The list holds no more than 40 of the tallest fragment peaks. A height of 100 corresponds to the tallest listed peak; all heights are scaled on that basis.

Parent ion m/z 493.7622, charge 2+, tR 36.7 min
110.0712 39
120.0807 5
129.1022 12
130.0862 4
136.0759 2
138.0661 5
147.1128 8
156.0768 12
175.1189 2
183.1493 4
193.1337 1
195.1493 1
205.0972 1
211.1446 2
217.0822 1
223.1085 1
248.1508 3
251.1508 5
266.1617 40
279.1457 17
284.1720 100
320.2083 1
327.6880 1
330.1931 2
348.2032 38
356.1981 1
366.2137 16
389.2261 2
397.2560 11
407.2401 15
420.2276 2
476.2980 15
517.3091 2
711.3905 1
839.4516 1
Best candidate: FGAGHQLTR - highly likely
Mods: none
Calculated monoisotopic mass: 985.5094 Da
Mass error: +0.5 ppm
Backbone bonds with an ion: 6 of 8
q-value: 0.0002
Neutral mass: 985.510 Da
Cleavage: one end was not made by the enzyme
Matched peaks:
110.0712 39 H immonium
120.0807 5 F immonium
129.1022 12 n/a
130.0862 4 n/a
136.0759 2 n/a
138.0661 5 n/a
147.1128 8 n/a
156.0768 12 n/a
175.1189 2 y1
183.1493 4 n/a
193.1337 1 n/a
195.1493 1 n/a
205.0972 1 b2
211.1446 2 n/a
217.0822 1 n/a
223.1085 1 n/a
248.1508 3 n/a
251.1508 5 n/a
266.1617 40 n/a
279.1457 17 n/a
284.1720 100 n/a
320.2083 1 n/a
327.6880 1 y5(2+)
330.1931 2 n/a
348.2032 38 n/a
356.1981 1 y6(2+)
366.2137 16 n/a
389.2261 2 n/a
397.2560 11 n/a
407.2401 15 n/a
420.2276 2 y8(2+)
476.2980 15 n/a
517.3091 2 y4
711.3905 1 y6
839.4516 1 y8

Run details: The enzyme used for digestion was trypsin. Instrument used: Orbitrap Exploris 480. Fragmentation used: HCD.